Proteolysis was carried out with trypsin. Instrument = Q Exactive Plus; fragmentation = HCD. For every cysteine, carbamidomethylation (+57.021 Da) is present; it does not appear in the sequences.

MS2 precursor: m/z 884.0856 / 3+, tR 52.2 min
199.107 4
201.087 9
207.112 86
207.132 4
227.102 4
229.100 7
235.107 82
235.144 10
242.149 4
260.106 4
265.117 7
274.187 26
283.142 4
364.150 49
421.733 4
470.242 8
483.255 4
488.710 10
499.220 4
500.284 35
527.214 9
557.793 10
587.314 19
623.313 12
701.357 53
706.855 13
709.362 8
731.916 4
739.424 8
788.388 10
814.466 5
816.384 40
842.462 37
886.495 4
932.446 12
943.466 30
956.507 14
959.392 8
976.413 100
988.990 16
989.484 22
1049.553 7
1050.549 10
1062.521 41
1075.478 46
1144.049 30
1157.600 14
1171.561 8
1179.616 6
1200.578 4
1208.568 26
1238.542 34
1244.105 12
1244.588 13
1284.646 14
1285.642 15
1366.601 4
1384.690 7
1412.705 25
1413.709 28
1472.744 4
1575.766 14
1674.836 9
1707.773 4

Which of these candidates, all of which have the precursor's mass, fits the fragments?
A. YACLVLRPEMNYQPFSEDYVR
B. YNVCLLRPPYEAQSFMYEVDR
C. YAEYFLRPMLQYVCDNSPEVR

C
Match counts for b and y ions: 4 for A, 1 for B and 28 for C.

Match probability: 0.99
Peaks accounted for: 199.11 internal PE-28; 201.09 internal AE; 207.11 a2; 227.10 internal PE; 229.10 internal PM; 235.11 b2; 242.15 internal LQ; 260.11 internal VC; 274.19 y2; 364.15 b3; 470.24 internal PMLQ; 483.26 y4-17; 488.71 y8^2+; 499.22 a4; 500.28 y4; 527.21 b4; 587.31 y5; 701.36 y6; 706.86 b11^2+; 788.39 b12^2+; 816.38 y7; 932.45 y15^2+; 943.47 b7; 959.39 y8-17; 976.41 y8; 988.99 y16^2+; 989.48 y16^2+ isotope; 1062.52 y17^2+; 1075.48 y9; 1144.05 y18^2+; 1171.56 b9; 1208.57 y19^2+; 1238.54 y10; 1244.11 y20^2+; 1284.65 b10; 1285.64 b10 isotope; 1366.60 y11; 1412.71 b11; 1413.71 b11 isotope; 1575.77 b12; 1674.84 b13; 1707.77 y14